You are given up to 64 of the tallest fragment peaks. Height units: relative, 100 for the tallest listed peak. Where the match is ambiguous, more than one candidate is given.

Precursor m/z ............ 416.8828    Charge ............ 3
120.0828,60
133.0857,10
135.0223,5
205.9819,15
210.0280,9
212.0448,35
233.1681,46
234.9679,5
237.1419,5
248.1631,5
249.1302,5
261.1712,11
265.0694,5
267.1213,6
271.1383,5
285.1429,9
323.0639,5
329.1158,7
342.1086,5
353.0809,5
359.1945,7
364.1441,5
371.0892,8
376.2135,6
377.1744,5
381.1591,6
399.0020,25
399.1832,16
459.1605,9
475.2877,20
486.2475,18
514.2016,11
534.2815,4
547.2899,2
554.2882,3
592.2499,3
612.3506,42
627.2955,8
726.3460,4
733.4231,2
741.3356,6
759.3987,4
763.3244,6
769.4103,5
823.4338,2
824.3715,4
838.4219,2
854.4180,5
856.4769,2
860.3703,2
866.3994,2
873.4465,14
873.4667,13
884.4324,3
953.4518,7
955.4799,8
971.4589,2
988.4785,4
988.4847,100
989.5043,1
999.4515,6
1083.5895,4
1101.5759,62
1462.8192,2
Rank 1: FLDNFHVQTK
Reliability: 0.99
Chemical formula: C58H85N15O16 | Calculated monoisotopic mass: 1247.6299 Da | Mass error: -2.6 ppm | Matched intensity: 54% | Cleavages seen: 7 of 9 | Precursor neutral mass: 1247.627 Da
Assigned peaks: immonium F at 120.0828; a(2) at 233.1681; y(2) at 248.1631; y(3)-NH3 at 359.1945; y(3) at 376.2135; NFH internal at 399.1832; y(4) at 475.2877; y(5) at 612.3506; b(7) at 873.4465; y(7) at 873.4667; y(8)-NH3 at 971.4589; y(8) at 988.4847; y(9) at 1101.5759

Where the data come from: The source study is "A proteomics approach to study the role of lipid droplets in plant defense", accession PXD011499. Sample source (organism): Arabidopsis thaliana. Sample conditions: material: leaf lipid droplets. The sample was digested using trypsin. The peptides were measured on TripleTOF 5600.